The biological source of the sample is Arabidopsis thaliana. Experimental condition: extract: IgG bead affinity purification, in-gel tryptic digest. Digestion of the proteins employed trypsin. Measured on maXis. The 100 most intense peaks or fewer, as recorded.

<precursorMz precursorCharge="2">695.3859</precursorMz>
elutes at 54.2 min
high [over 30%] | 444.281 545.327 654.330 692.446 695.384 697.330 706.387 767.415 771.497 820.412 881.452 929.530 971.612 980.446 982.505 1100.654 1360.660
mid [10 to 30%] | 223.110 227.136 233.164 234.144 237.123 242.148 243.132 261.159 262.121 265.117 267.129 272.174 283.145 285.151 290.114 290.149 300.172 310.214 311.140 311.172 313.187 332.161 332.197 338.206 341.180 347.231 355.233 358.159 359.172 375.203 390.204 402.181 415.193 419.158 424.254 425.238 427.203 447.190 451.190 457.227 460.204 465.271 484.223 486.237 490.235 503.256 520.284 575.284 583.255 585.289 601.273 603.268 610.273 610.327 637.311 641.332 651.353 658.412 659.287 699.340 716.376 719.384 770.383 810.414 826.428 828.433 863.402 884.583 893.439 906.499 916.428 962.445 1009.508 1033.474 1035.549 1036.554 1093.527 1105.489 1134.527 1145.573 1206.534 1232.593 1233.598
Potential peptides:
1. TGMESLLITPISK (prob. 0.99)
Elemental formula: C61H108N14O20S
Calculated mass: 1388.7585 Da
Precursor mass error: -0.9 ppm
Intensity explained: 22%
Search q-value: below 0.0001
Observed mass: 1388.757 Da
Residues whose order the peaks leave open: T1-M3, S12-K13
Marked peaks: 444.281 (y4), 545.327 (y5), 971.612 (y9), 771.497 (y7), 695.384 (prec++), 1100.654 (y10), 884.583 (y8), 658.412 (y6), 419.158 (b4), 234.144 (y2), 347.231 (y3), 290.114 (b3), 262.121 (a3)